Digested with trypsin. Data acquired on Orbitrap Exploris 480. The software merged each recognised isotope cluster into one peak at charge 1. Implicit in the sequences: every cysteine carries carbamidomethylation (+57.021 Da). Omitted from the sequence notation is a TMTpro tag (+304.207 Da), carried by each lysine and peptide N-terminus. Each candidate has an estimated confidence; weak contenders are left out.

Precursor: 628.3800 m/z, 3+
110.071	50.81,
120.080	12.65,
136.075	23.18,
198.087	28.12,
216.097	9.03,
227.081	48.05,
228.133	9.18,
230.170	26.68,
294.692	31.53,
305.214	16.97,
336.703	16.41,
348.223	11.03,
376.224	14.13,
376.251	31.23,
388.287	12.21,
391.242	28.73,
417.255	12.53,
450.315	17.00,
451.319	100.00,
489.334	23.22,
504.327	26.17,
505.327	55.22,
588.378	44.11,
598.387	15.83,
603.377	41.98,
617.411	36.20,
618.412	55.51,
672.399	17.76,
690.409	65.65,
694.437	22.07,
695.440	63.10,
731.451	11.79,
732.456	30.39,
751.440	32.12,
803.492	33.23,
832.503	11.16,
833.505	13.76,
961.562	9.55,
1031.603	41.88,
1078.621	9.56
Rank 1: SLINTQVQPFK [almost certain, 99%]
Modified residues: only the fixed ones; Molecular formula: C74[13C]14H145N17[15N]4O23; Calculated monoisotopic mass: 1882.1173 Da; Intensity explained: 33%; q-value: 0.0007; Precursor neutral mass: 1882.118 Da; Order taken from the database: S1-L2, V7-Q8
Fragment matches:
  120.080 Imm-F
  305.214 intact tag
  348.223 y3²⁺
  451.319 y1
  505.327 b2
  598.387 y2
  618.412 b3
  695.440 y3
  732.456 b4
  833.505 b5
  961.562 b6